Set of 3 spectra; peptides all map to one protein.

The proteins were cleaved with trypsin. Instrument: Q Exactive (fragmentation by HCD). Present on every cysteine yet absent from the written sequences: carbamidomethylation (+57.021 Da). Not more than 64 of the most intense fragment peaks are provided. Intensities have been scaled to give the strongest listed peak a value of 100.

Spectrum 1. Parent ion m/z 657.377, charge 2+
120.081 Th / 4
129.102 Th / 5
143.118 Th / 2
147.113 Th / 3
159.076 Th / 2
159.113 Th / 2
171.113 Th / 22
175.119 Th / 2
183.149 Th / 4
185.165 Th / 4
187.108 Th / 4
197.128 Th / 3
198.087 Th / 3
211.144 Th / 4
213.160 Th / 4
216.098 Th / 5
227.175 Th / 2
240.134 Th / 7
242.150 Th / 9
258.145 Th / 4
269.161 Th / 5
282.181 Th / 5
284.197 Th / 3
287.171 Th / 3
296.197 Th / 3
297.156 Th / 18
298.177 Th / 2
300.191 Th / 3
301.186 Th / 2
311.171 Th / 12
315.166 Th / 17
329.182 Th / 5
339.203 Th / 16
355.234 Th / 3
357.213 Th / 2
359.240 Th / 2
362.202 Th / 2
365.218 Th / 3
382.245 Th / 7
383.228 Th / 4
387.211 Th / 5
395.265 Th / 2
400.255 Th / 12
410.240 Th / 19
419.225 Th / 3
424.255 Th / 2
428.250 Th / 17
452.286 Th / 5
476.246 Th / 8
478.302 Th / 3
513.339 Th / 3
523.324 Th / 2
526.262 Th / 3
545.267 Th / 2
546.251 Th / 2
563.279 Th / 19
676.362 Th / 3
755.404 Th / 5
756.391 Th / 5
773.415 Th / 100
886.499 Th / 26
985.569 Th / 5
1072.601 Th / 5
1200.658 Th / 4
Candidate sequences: {"IGASVIPISGGNTK": 0.99}
Assigned peaks: 773.415 -> y8; 886.499 -> y9; 171.113 -> b2; 563.279 -> y6; 410.240 -> b5-H2O; 315.166 -> internal GASV; 428.250 -> b5; 400.255 -> a5; 311.171 -> b4-H2O; 242.150 -> b3; 476.246 -> y5; 240.134 -> internal ASV-H2O; 329.182 -> b4; 282.181 -> internal SVI-H2O; 755.404 -> y8-H2O; 985.569 -> y10; 1072.601 -> y11; 216.098 -> internal NT; 387.211 -> y8++; 756.391 -> y8-NH3; 129.102 -> y1-H2O; 213.160 -> internal VI; 183.149 -> internal IP-CO; 187.108 -> internal SV; 1200.658 -> y13; 258.145 -> internal ASV; 185.165 -> internal VI-CO; 211.144 -> internal IP; 526.262 -> internal PISGGN; 198.087 -> internal NT-H2O; 419.225 -> y4; 676.362 -> y7; 147.113 -> y1; 300.191 -> internal SVI; 523.324 -> b6-H2O; 143.118 -> a2; 362.202 -> y3; 298.177 -> internal PIS; 159.076 -> internal AS; 545.267 -> y6-H2O; 546.251 -> y6-NH3; 159.113 -> internal SV-CO; 301.186 -> a4

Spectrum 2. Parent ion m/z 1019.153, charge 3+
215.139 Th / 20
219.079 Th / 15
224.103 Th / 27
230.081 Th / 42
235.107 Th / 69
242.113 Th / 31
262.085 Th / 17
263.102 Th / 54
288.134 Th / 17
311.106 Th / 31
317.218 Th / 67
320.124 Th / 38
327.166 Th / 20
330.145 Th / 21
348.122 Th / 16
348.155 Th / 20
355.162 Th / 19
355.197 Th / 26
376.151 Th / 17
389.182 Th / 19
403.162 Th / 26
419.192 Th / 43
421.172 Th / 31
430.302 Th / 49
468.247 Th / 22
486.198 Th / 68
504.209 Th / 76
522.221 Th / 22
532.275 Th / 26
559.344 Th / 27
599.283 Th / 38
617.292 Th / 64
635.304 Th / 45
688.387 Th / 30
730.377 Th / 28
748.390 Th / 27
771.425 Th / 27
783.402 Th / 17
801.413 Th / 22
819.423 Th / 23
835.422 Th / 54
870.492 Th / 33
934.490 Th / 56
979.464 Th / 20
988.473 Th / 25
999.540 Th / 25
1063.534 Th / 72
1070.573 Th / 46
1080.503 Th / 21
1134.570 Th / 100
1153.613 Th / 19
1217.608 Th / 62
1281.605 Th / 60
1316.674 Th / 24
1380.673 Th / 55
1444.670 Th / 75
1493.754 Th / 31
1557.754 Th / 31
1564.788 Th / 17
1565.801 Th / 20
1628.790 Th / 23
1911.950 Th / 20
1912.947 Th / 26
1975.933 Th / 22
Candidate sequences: {"DFGTTILACTPSYALYM[Oxidation]AEVM[Oxidation]EELGIK": 0.99}
Assigned peaks: 1134.570 -> y10; 504.209 -> b5-H2O; 1444.670 -> y12; 1063.534 -> y9; 235.107 -> a2; 317.218 -> y3; 617.292 -> b6-H2O; 1217.608 -> y11-CH4SO; 1281.605 -> y11; 934.490 -> y8; 1380.673 -> y12-CH4SO; 835.422 -> y7; 263.102 -> b2; 430.302 -> y4; 1070.573 -> y10-CH4SO; 635.304 -> b6; 419.192 -> internal PSYA; 320.124 -> b3; 870.492 -> y8-CH4SO; 1493.754 -> y13-CH4SO; 421.172 -> b4; 311.106 -> internal YM[Oxidation]; 1557.754 -> y13; 688.387 -> y6; 730.377 -> b7-H2O; 748.390 -> b7; 771.425 -> y7-CH4SO; 559.344 -> y5; 403.162 -> b4-H2O; 1912.947 -> y17-CH4SO isotope; 532.275 -> y9++; 988.473 -> y17++; 999.540 -> y9-CH4SO; 1628.790 -> y14; 819.423 -> b8; 1975.933 -> y17; 522.221 -> b5; 801.413 -> b8-H2O; 1080.503 -> b10; 330.145 -> internal PSY-H2O; 979.464 -> b9; 1911.950 -> y17-CH4SO; 348.155 -> internal PSY; 215.139 -> internal TI; 1565.801 -> y14-CH4SO isotope; 376.151 -> internal EVM[Oxidation]; 262.085 -> internal CT; 1564.788 -> y14-CH4SO; 348.122 -> internal M[Oxidation]AE; 219.079 -> internal M[Oxidation]A

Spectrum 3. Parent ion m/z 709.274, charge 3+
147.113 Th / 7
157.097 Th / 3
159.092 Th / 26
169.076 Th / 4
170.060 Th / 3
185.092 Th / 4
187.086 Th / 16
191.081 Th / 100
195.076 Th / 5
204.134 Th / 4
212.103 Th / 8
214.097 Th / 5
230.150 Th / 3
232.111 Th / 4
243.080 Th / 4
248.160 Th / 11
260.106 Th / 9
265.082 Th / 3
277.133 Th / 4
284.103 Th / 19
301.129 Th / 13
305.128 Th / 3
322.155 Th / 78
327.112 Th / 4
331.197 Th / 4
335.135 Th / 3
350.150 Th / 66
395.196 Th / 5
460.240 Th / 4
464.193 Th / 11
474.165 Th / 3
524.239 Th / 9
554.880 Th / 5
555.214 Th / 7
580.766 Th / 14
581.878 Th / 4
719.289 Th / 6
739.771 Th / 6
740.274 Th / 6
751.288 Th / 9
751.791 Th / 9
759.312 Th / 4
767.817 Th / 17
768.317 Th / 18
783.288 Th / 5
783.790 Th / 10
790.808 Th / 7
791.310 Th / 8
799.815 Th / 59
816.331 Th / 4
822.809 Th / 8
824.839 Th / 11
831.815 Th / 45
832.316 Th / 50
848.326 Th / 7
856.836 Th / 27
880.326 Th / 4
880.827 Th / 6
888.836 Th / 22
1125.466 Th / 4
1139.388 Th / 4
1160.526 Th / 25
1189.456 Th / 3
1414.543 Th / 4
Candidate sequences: {"YWNPSCECM[Oxidation]SRDEM[Oxidation]TK": 0.98}
Assigned peaks: 322.155 -> a2; 350.150 -> b2; 799.815 -> y13-CH4SO++; 832.316 -> y13++ isotope; 831.815 -> y13++; 856.836 -> y14-CH4SO++; 159.092 -> Imm-W; 888.836 -> y14++; 248.160 -> y2; 464.193 -> b3; 751.791 -> y12-CH4SO++ isotope; 524.239 -> y4; 751.288 -> y12-CH4SO++; 822.809 -> y13-H2O++; 555.214 -> y13+++ isotope; 147.113 -> y1; 880.827 -> y14-NH3++ isotope; 740.274 -> y11++ isotope; 739.771 -> y11++; 554.880 -> y13+++; 783.288 -> y12++; 395.196 -> y3; 880.326 -> y14-NH3++; 460.240 -> y4-CH4SO; 1125.466 -> y9-CH4SO; 1414.543 -> y11-CH4SO; 331.197 -> y3-CH4SO; 1189.456 -> y9; 474.165 -> internal PSCE; 230.150 -> y2-H2O

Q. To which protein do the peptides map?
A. Phenylacetate-coenzyme A ligase (Cthe_0615, A3DD21, Acetivibrio thermocellus).

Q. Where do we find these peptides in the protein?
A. YWNPSCECMSRDEMTK (3-18), IGASVIPISGGNTK (152-165), DFGTTILACTPSYALYMAEVMEELGIK (173-199).

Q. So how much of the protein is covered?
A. 13% (57 of 433 residues).